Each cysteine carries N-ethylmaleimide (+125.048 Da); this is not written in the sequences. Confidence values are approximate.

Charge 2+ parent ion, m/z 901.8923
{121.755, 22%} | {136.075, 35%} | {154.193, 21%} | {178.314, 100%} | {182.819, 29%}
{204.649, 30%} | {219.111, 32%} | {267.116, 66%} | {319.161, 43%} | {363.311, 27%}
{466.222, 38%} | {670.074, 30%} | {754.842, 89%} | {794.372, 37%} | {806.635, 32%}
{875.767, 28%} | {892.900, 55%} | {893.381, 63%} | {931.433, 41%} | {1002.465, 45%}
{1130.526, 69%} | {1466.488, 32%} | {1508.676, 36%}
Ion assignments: 319.161 y3 +GDK | 794.372 y7 | 931.433 y8 +H | 1002.465 y9 +A | 1130.526 y11 +GA | 1508.676 y14 +TYN | 754.842 y14++ | 267.116 a2 | 892.900 prec-H2O++ | 893.381 prec-NH3++ | 136.075 imm. Y
Proposed peptides:
1. YMTYNGAAHDVNFGDK	90%
Modifications: none; Elemental formula: C79H111N21O26S; Theoretical neutral mass: 1801.7730 Da; Bonds covered: 6 of 15; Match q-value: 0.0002; Measured neutral mass: 1801.770 Da; Peptide ends: one end was not made by the enzyme

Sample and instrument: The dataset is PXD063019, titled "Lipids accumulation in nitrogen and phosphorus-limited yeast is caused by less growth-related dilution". The study covers Yarrowia lipolytica and Rhodotorula toruloides. Recorded for this sample: strain: IFO0880; material: cells; method: label-free data-dependent acquisition, Orbitrap Fusion Lumos. The peptides result from digestion with trypsin. Fragmentation was carried out by HCD.